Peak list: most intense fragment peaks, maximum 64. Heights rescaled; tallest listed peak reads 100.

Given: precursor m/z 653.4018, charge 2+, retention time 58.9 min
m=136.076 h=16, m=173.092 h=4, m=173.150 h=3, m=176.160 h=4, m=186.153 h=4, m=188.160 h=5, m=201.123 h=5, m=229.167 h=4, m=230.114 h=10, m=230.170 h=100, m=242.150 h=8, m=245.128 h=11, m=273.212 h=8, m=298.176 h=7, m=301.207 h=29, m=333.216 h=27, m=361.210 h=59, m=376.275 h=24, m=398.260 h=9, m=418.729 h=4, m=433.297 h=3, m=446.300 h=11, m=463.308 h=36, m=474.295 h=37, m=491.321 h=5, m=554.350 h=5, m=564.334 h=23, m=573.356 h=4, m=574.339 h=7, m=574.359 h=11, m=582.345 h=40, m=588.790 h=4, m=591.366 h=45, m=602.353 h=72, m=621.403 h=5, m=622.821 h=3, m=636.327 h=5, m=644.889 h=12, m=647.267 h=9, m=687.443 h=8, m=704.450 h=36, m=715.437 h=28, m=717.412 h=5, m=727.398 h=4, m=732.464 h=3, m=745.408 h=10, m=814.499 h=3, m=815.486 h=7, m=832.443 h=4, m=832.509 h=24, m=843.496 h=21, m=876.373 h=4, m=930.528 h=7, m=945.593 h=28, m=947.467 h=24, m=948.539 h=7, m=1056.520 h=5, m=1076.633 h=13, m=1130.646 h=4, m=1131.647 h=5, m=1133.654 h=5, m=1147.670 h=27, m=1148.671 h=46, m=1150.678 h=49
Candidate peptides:
1. [+229.1629]-MLQIQSK[+229.1629] (99%)
Mods: a TMT 6/10/11-plex tag on the N-terminus and a TMT 6/10/11-plex tag on K7
Chemical formula: C52[13C]8H106N12[15N]2O15S
Precursor error: -0.1 ppm
Backbone bonds with an ion: 6 of 6
Protein match: Purine-rich binding protein-alpha, isoform B (Pur-alpha, Q9V4D9)
Protein's organism: Drosophila melanogaster
Order not fixed by the main ion series: none
Fragment matches:
m=136.076 h=16 unknown, m=173.092 h=4 unknown, m=173.150 h=3 unknown, m=176.160 h=4 unknown, m=186.153 h=4 unknown, m=188.160 h=5 unknown, m=201.123 h=5 unknown, m=229.167 h=4 unknown, m=230.114 h=10 unknown, m=230.170 h=100 intact tag, m=242.150 h=8 internal LQ, m=245.128 h=11 unknown, m=273.212 h=8 unknown, m=298.176 h=7 unknown, m=301.207 h=29 unknown, m=333.216 h=27 a1, m=361.210 h=59 b1, m=376.275 h=24 y1, m=398.260 h=9 unknown, m=418.729 h=4 unknown, m=433.297 h=3 unknown, m=446.300 h=11 a2, m=463.308 h=36 y2, m=474.295 h=37 b2, m=491.321 h=5 unknown, m=554.350 h=5 unknown, m=564.334 h=23 unknown, m=573.356 h=4 y3-18, m=574.339 h=7 y3-17, m=574.359 h=11 a3, m=582.345 h=40 unknown, m=588.790 h=4 unknown, m=591.366 h=45 y3, m=602.353 h=72 b3, m=621.403 h=5 unknown, m=622.821 h=3 unknown, m=636.327 h=5 unknown, m=644.889 h=12 parent-17(2+), m=647.267 h=9 unknown, m=687.443 h=8 a4, m=704.450 h=36 y4, m=715.437 h=28 b4, m=717.412 h=5 unknown, m=727.398 h=4 unknown, m=732.464 h=3 unknown, m=745.408 h=10 unknown, m=814.499 h=3 y5-18, m=815.486 h=7 y5-17, m=832.443 h=4 unknown, m=832.509 h=24 y5, m=843.496 h=21 b5, m=876.373 h=4 unknown, m=930.528 h=7 b6, m=945.593 h=28 y6, m=947.467 h=24 unknown, m=948.539 h=7 unknown, m=1056.520 h=5 unknown, m=1076.633 h=13 unknown, m=1130.646 h=4 unknown, m=1131.647 h=5 unknown, m=1133.654 h=5 unknown, m=1147.670 h=27 unknown, m=1148.671 h=46 unknown, m=1150.678 h=49 unknown

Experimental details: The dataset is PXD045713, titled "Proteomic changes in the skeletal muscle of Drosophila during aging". Taxonomy: Drosophila melanogaster. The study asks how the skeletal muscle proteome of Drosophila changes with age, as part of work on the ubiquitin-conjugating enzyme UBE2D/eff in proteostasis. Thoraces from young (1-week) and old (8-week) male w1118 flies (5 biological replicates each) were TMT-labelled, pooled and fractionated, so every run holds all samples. Recorded for this sample: run type: fraction series; strain: w1118; material: thorax (skeletal muscle), male; mixed conditions: age 1 week and 8 weeks; fraction: 10. Enzyme used for proteolysis: trypsin. Instrument used: Orbitrap Fusion. Fragmentation used: HCD.